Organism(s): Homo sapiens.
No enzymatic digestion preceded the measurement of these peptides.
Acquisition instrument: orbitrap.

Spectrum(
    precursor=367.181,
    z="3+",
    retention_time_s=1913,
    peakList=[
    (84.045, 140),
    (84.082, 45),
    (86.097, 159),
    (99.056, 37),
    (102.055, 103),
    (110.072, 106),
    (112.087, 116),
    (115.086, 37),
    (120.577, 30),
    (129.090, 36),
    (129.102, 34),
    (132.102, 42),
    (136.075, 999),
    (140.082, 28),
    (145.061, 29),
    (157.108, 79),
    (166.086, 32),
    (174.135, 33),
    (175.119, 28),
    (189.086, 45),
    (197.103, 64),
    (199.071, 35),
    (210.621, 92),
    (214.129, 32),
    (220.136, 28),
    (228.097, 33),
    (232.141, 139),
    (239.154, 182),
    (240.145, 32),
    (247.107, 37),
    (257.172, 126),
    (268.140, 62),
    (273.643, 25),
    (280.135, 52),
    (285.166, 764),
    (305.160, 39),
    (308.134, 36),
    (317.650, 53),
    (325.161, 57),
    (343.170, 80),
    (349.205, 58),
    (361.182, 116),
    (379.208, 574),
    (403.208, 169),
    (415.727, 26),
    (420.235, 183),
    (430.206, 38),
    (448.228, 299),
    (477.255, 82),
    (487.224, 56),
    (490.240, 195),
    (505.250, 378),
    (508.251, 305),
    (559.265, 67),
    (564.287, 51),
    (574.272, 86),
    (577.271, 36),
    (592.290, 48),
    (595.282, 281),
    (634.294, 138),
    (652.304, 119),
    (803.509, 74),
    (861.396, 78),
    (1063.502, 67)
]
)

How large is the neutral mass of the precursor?
1098.521 Da, obtained as 3 × (m/z − 1.00728).

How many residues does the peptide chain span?
Number of residues: 9.

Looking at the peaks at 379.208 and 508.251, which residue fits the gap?
The gap amounts to 129.043; the matching residue is glutamate (E) at residue mass 129.043.

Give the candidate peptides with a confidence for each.
RQYGSEGRF
Estimated confidence: 99%

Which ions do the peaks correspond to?
  166.086 y1
  379.208 y3
  508.251 y4
  595.282 y5
  652.304 y6
  285.166 b2
  448.228 b3
  505.250 b4
  305.160 y2-NH3
  490.240 y4-H2O
  577.271 y5-H2O
  634.294 y6-H2O
  317.650 y6-H2O(2+)
  268.140 b2-NH3
  574.272 b5-H2O
  257.172 a2
  420.235 a3
  477.255 a4
  145.061 GS internal
  214.129 GR internal
  325.161 EGR-H2O internal
  343.170 EGR internal
  430.206 SEGR internal
  84.045 imm E-H2O
  102.055 imm E
  112.087 imm R-NH3
  136.075 imm Y

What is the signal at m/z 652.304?
m/z 652.304 is assigned as y6, that is, the last 6 residues (GSEGRF), charge 1+.